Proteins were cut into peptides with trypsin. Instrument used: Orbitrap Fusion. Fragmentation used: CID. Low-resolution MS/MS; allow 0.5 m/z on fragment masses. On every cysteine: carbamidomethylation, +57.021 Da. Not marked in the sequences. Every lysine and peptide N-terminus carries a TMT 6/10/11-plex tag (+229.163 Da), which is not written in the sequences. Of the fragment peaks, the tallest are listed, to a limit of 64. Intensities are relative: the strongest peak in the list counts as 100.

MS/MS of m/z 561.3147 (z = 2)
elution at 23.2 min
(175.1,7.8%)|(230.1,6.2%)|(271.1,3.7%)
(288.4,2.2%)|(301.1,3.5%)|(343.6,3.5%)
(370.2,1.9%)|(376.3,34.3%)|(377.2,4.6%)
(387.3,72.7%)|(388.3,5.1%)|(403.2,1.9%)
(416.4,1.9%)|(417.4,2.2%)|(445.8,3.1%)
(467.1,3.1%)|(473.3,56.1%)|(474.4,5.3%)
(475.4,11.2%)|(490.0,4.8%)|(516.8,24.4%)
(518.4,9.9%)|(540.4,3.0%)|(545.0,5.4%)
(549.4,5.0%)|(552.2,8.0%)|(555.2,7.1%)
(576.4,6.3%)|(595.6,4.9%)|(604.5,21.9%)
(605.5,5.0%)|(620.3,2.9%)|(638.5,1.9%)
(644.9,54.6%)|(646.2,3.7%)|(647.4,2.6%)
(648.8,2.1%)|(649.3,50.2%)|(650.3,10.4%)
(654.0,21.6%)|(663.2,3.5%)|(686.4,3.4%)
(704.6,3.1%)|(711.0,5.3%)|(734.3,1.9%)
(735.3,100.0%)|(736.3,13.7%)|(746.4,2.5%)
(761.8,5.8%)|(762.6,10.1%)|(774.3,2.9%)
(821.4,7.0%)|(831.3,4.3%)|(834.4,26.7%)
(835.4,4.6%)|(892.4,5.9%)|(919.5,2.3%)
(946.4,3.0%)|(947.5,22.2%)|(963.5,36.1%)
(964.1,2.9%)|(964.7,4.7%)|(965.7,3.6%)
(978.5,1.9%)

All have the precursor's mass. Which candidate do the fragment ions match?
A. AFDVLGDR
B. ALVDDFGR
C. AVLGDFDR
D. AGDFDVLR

D
The number of matched b and y ions is 4 for A, 4 for B, 5 for C and 11 for D.

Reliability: secure
Peak assignments:
- y1, 175.1
- y3, 387.3
- y5, 649.3
- y7, 821.4
- b1, 301.1
- b3, 473.3
- b4, 620.3
- b5, 735.3
- b6, 834.4
- b7, 947.5
- y2-NH3, 271.1
- y3-NH3, 370.2
- y6-H2O, 746.4
- a7, 919.5
- y3 M+1, 388.3
- b3 M+1, 474.4
- y5 M+1, 650.3
- b5 M+1, 736.3
- b6 M+1, 835.4